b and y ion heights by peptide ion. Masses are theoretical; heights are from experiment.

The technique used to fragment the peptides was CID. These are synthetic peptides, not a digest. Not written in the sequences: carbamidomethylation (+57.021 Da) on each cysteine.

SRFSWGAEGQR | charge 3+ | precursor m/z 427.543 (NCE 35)
175.119 | 15 = y1; 244.140 | 3 = b2; 245.124 | 11 = y4 2+;
280.643 | 22 = y5 2+; 303.178 | 9 = y2; 309.154 | 30 = y6 2+;
332.664 | 21 = b5 2+; 360.199 | 90 = y3; 361.174 | 39 = b6 2+;
391.209 | 3 = b3; 396.693 | 100 = b7 2+; 402.193 | 8 = y7 2+;
445.709 | 1 = y8 2+; 461.214 | 75 = b8 2+; 478.241 | 6 = b4;
489.242 | 85 = y4; 519.244 | 5 = y9 2+; 553.754 | 7 = b10 2+;
560.279 | 14 = y5; 617.300 | 19 = y6; 664.320 | 24 = b5;
721.342 | 14 = b6; 792.379 | 13 = b7

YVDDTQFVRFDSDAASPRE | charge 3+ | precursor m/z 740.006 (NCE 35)
263.139 | 4 = b2; 378.166 | 1 = b3; 401.214 | 5 = y3;
488.246 | 15 = y4; 493.193 | 1 = b4; 559.283 | 17 = y5;
562.772 | 4 = b9 2+; 594.241 | 3 = b5; 625.792 | 28 = y11 2+;
630.321 | 9 = y6; 636.306 | 2 = b10 2+; 675.326 | 10 = y12 2+;
693.820 | 12 = b11 2+; 722.299 | 31 = b6; 745.348 | 2 = y7;
748.860 | 10 = y13 2+; 794.849 | 12 = b13 2+; 812.889 | 8 = y14 2+;
830.368 | 16 = b14 2+; 832.380 | 8 = y8; 863.413 | 9 = y15 2+;
865.886 | 16 = b15 2+; 869.368 | 2 = b7; 909.402 | 8 = b16 2+;
920.927 | 9 = y16 2+; 947.406 | 3 = y9; 957.929 | 1 = b17 2+;
968.436 | 7 = b8; 978.440 | 100 = y17 2+; 1027.974 | 4 = y18 2+;
1035.979 | 2 = b18 2+; 1094.475 | 3 = y10; 1124.537 | 2 = b9

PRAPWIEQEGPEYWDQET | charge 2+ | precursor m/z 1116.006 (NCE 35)
325.198 | 3 = b3; 377.167 | 2 = y3; 492.194 | 3 = y4;
582.793 | 3 = b10 2+; 608.330 | 16 = b5; 631.320 | 2 = b11 2+;
678.273 | 9 = y5; 695.841 | 4 = b12 2+; 721.414 | 34 = b6;
777.373 | 9 = b13 2+; 841.336 | 9 = y6; 850.457 | 46 = b7;
870.412 | 13 = b14 2+; 927.926 | 85 = b15 2+; 970.379 | 5 = y7;
978.516 | 32 = b8; 991.955 | 33 = b16 2+; 1056.477 | 100 = b17 2+;
1067.432 | 20 = y8; 1107.558 | 30 = b9; 1124.453 | 4 = y9;
1164.580 | 29 = b10; 1253.496 | 7 = y10; 1261.632 | 4 = b11;
1381.554 | 12 = y11; 1390.675 | 38 = b12; 1510.597 | 9 = y12;
1553.738 | 34 = b13; 1623.681 | 4 = y13; 1739.818 | 14 = b14;
1854.845 | 24 = b15; 1906.813 | 5 = y15; 1977.850 | 5 = y16